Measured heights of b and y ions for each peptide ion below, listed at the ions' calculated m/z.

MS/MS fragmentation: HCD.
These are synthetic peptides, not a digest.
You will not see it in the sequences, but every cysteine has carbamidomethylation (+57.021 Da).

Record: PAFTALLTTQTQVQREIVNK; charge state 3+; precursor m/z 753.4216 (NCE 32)
#1 1657.923   3% = y14
#2 1544.839   8% = y13
#3 1443.791   9% = y12
#4 1342.744   6% = y11
#5 1214.685   14% = y10
#6 1113.637   7% = y9
#7 1081.102   16% = y19++
#8 1045.584   28% = y18++
#9 985.579   9% = y8
#10 972.050   31% = y17++
#11 921.526   27% = y16++
#12 893.478   4% = b16++
#13 886.510   41% = y7
#14 886.007   29% = y15++
#15 829.465   37% = y14++
#16 772.923   31% = y13++
#17 758.452   6% = y6
#18 722.399   14% = y12++
#19 714.419   6% = b7
#20 671.875   5% = y11++
#21 607.846   4% = y10++
#22 602.351   8% = y5
#23 601.334   20% = b6
#24 557.322   2% = y9++
#25 488.250   24% = b5
#26 473.308   6% = y4
#27 417.213   16% = b4
#28 360.224   27% = y3
#29 316.166   36% = b3
#30 261.156   48% = y2
#31 169.097   100% = b2
#32 147.113   16% = y1

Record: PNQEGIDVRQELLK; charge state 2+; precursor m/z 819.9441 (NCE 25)
#1 1492.775   11% = b13
#2 1379.691   7% = b12
#3 1299.727   16% = y11
#4 1266.607   15% = b11
#5 1170.684   33% = y10
#6 1000.579   23% = y8
#7 885.552   81% = y7
#8 853.405   5% = b8
#9 786.483   15% = y6
#10 771.418   34% = y13++
#11 754.337   66% = b7
#12 746.891   100% = b13++
#13 714.396   28% = y12++
#14 690.349   60% = b12++
#15 639.310   13% = b6
#16 633.807   15% = b11++
#17 630.382   5% = y5
#18 469.204   26% = b4
#19 373.281   14% = y3
#20 340.162   17% = b3
#21 260.197   18% = y2
#22 212.103   13% = b2
#23 147.113   14% = y1

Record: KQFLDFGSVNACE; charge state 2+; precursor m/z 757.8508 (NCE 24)
#1 1367.641   2% = b12
#2 1258.541   1% = y11
#3 1207.611   43% = b11
#4 1136.573   19% = b10
#5 1111.472   3% = y10
#6 1022.531   30% = b9
#7 998.388   5% = y9
#8 923.462   13% = b8
#9 883.361   9% = y8
#10 836.430   7% = b7
#11 779.409   19% = b6
#12 736.293   11% = y7
#13 684.324   19% = b12++
#14 679.272   4% = y6
#15 632.340   19% = b5
#16 604.309   43% = b11++
#17 592.240   5% = y5
#18 568.790   15% = b10++
#19 517.313   19% = b4
#20 511.769   2% = b9++
#21 493.171   21% = y4
#22 462.235   1% = b8++
#23 404.229   7% = b3
#24 379.128   21% = y3
#25 308.091   100% = y2
#26 257.161   3% = b2
#27 148.060   12% = y1

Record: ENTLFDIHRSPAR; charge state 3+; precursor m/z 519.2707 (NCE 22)
#1 713.881   4% = y12++
#2 691.347   1% = b12++
#3 656.860   39% = y11++
#4 606.336   30% = y10++
#5 605.293   1% = b5
#6 563.786   1% = b9++
#7 549.794   100% = y9++
#8 476.260   41% = y8++
#9 458.225   2% = b4
#10 430.241   3% = y4
#11 418.746   14% = y7++
#12 362.204   7% = y6++
#13 345.140   7% = b3
#14 343.209   1% = y3
#15 293.675   5% = y5++
#16 244.093   12% = b2
#17 175.119   1% = y1
#18 172.108   1% = y3++

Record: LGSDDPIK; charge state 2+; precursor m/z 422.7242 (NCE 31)
#1 731.357   100% = y7
#2 674.336   32% = y6
#3 587.304   5% = y5
#4 585.251   5% = b6
#5 472.277   10% = y4
#6 357.250   46% = y3
#7 260.197   6% = y2
#8 258.145   7% = b3
#9 171.113   26% = b2
#10 147.113   48% = y1

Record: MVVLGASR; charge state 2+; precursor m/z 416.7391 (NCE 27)
#1 701.430   14% = y7
#2 602.362   100% = y6
#3 503.294   52% = y5
#4 443.269   1% = b4
#5 390.210   49% = y4
#6 333.188   3% = y3
#7 330.185   16% = b3
#8 301.685   2% = y6++
#9 262.151   1% = y2
#10 252.150   1% = y5++
#11 231.116   48% = b2
#12 175.119   3% = y1

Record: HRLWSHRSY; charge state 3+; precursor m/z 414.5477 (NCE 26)
#1 948.469   5% = y7
#2 835.385   12% = y6
#3 649.305   55% = y5
#4 593.331   11% = b4
#5 562.273   51% = y4
#6 552.789   54% = y8++
#7 530.781   10% = b8++
#8 425.214   17% = y3
#9 418.196   7% = y6++
#10 409.214   100% = b6++
#11 407.251   14% = b3
#12 340.685   19% = b5++
#13 297.169   34% = b4++
#14 294.167   17% = b2
#15 281.640   27% = y4++
#16 269.113   9% = y2
#17 204.129   4% = b3++
#18 182.081   9% = y1
#19 147.587   16% = b2++

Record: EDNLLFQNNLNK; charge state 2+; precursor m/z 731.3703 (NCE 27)
#1 1332.691   1% = y11
#2 1315.628   1% = b11
#3 1217.664   2% = y10
#4 1201.585   1% = b10
#5 1103.621   7% = y9
#6 1088.501   1% = b9
#7 990.537   54% = y8
#8 877.453   100% = y7
#9 860.415   9% = b7
#10 732.356   4% = b6
#11 730.384   34% = y6
#12 609.336   1% = y10++
#13 602.326   21% = y5
#14 585.288   16% = b5
#15 552.314   1% = y9++
#16 495.772   1% = y8++
#17 488.283   10% = y4
#18 472.204   34% = b4
#19 439.230   4% = y7++
#20 374.240   6% = y3
#21 365.696   1% = y6++
#22 359.120   51% = b3
#23 261.156   19% = y2
#24 245.077   8% = b2
#25 147.113   6% = y1

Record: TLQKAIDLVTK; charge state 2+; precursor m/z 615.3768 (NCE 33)
#1 1128.699   1% = y10
#2 1083.641   1% = b10
#3 1015.615   33% = y9
#4 982.593   8% = b9
#5 887.556   65% = y8
#6 883.525   20% = b8
#7 770.441   25% = b7
#8 759.461   86% = y7
#9 688.424   30% = y6
#10 655.414   12% = b6
#11 575.340   30% = y5
#12 564.853   14% = y10++
#13 542.330   24% = b5
#14 542.324   24% = b10++
#15 508.311   13% = y9++
#16 491.800   1% = b9++
#17 471.293   6% = b4
#18 460.313   38% = y4
#19 444.282   10% = y8++
#20 442.266   2% = b8++
#21 385.724   3% = b7++
#22 347.229   20% = y3
#23 343.198   17% = b3
#24 248.160   100% = y2
#25 215.139   40% = b2
#26 147.113   36% = y1

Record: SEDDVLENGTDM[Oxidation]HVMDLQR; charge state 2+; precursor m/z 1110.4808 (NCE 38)
#1 898.456   42% = y7
#2 761.397   36% = y6
#3 662.329   53% = y5
#4 546.204   29% = b5
#5 531.289   30% = y4
#6 447.136   79% = b4
#7 416.262   100% = y3
#8 332.109   36% = b3
#9 303.178   7% = y2
#10 217.082   57% = b2
#11 175.119   38% = y1

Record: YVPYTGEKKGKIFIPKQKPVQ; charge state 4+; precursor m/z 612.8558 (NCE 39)
#1 1382.852   2% = y12
#2 1084.651   8% = y9
#3 989.562   13% = b17++
#4 963.580   2% = y17++
#5 937.583   6% = y8
#6 824.499   71% = y7
#7 729.428   7% = y19+++
#8 727.446   12% = y6
#9 691.930   3% = y12++
#10 682.882   3% = b12++
#11 642.723   2% = y17+++
#12 599.351   17% = y5
#13 471.293   26% = y4
#14 469.295   2% = y8++
#15 412.753   25% = y7++
#16 364.227   6% = y6++
#17 343.198   43% = y3
#18 263.139   23% = b2
#19 246.145   10% = y2
#20 236.150   25% = y4++
#21 147.076   100% = y1

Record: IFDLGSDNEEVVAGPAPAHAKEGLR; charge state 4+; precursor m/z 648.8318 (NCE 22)
#1 1446.675   1% = b14
#2 1318.616   2% = b12
#3 1219.548   17% = b11
#4 1120.479   13% = b10
#5 991.437   3% = b9
#6 980.498   2% = y19++
#7 978.548   1% = y9
#8 862.394   1% = b8
#9 827.079   1% = y24+++
#10 810.458   1% = y7
#11 801.442   3% = y16++
#12 778.056   5% = y23+++
#13 748.351   1% = b7
#14 739.713   2% = y22+++
#15 736.920   7% = y15++
#16 702.019   4% = y21+++
#17 687.386   36% = y14++
#18 683.012   2% = y20+++
#19 637.852   87% = y13++
#20 633.324   1% = b6
#21 602.333   100% = y12++
#22 573.823   64% = y11++
#23 546.292   2% = b5
#24 534.630   1% = y16+++
#25 525.296   1% = y10++
#26 491.616   2% = y15+++
#27 489.778   7% = y9++
#28 489.271   4% = b4
#29 474.267   1% = y4
#30 458.593   9% = y14+++
#31 425.570   5% = y13+++
#32 405.733   1% = y7++
#33 401.891   5% = y12+++
#34 382.884   11% = y11+++
#35 376.187   6% = b3
#36 345.224   1% = y3
#37 261.160   4% = b2
#38 175.119   1% = y1

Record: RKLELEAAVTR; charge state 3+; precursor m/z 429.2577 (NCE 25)
#1 1001.563   1% = y9
#2 911.531   2% = b8
#3 888.479   1% = y8
#4 840.494   3% = b7
#5 769.457   11% = b6
#6 759.436   6% = y7
#7 646.352   40% = y6
#8 640.414   12% = b5
#9 565.332   1% = y10++
#10 556.327   1% = b10++
#11 527.330   23% = b4
#12 517.309   100% = y5
#13 505.803   2% = b9++
#14 456.269   9% = b8++
#15 446.272   71% = y4
#16 420.751   30% = b7++
#17 398.287   5% = b3
#18 385.232   28% = b6++
#19 380.222   3% = y7++
#20 375.235   44% = y3
#21 323.680   1% = y6++
#22 320.711   25% = b5++
#23 285.203   2% = b2
#24 276.167   22% = y2
#25 264.169   4% = b4++
#26 259.158   6% = y5++
#27 223.640   4% = y4++
#28 199.647   1% = b3++
#29 188.121   2% = y3++
#30 175.119   6% = y1